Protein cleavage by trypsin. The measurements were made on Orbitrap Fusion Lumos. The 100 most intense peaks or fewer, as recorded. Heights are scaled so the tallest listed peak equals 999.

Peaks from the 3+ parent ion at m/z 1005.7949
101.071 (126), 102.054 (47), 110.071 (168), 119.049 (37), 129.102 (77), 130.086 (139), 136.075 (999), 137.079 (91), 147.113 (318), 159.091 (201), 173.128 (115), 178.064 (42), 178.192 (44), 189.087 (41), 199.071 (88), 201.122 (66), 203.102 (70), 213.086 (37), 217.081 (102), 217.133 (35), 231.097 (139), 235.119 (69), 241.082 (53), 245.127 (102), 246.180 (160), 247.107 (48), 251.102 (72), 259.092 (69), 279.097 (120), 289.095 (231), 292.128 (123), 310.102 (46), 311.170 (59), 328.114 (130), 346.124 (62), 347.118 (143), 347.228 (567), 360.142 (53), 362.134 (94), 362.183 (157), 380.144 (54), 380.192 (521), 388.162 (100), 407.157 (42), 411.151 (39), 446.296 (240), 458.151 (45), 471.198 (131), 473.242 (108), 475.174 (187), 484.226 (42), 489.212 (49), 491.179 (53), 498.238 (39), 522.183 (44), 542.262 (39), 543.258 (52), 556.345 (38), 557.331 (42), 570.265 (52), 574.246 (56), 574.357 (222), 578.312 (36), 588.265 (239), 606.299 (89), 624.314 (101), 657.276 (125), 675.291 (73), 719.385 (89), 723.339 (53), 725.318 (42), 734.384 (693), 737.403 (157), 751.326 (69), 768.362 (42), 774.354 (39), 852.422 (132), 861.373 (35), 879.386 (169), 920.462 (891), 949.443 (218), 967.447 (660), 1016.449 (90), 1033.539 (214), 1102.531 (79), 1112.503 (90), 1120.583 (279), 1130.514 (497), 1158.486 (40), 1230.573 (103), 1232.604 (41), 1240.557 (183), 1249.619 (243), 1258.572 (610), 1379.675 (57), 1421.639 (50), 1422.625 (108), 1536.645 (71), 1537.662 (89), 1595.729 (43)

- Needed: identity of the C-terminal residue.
  The residue is lysine (K).

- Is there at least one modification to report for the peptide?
  Yes. The peptide carries the following: carbamidomethylation on C19.

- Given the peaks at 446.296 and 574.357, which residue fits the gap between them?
  The difference is 128.061, which corresponds to glutamine (Q), residue mass 128.059.

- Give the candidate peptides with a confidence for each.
  EIHPFIDDYQYDTEESLWC(cam)QVTVK [0.99]

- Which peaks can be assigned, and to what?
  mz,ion
136.075,immonium Y
920.462,y7
734.384,y6
967.447,b8
1258.572,b10
347.228,y3
380.192,b3
1130.514,b9
147.113,y1
1120.583,y9
1249.619,y10
446.296,y4
588.265,internal PFIDD
289.095,internal C(cam)Q
574.357,y5
949.443,b8-H2O
1033.539,y8
159.091,immonium W
475.174,internal WC(cam)Q
1240.557,b10-H2O
110.071,immonium H
246.180,y2
737.403,b6
362.183,b3-H2O
347.118,internal WC(cam)
130.086,y1-NH3
231.097,internal TE
852.422,b7
328.114,internal DTE-H2O
101.071,immonium Q
292.128,internal YQ
279.097,internal DY
173.128,internal SL-CO
473.242,internal PFID
1230.573,a10
245.127,internal PF
217.081,internal DT
624.314,b5
388.162,internal C(cam)QV
362.134,internal YDT-H2O
137.079,immonium Y isotope
1112.503,b9-H2O
1016.449,y16-NH3²⁺
606.299,b5-H2O
1537.662,b12 isotope
719.385,b6-H2O
199.071,internal DT-H2O
129.102,y1-H2O
251.102,internal DY-CO
1536.645,b12
203.102,internal TE-CO
235.119,internal HP
751.326,internal PFIDDY
259.092,internal EE
201.122,internal SL
346.124,internal DTE
574.246,internal WC(cam)QV
380.144,internal YDT
241.082,internal EE-H2O
360.142,internal TEE
1421.639,b11
489.212,internal C(cam)QVT
102.054,a1
522.183,internal DDYQ
484.226,b8²⁺
407.157,internal DYQ
557.331,y5-NH3
1232.604,y10-NH3
189.087,internal DT-CO
556.345,y5-H2O
213.086,internal TE-H2O
217.133,internal PF-CO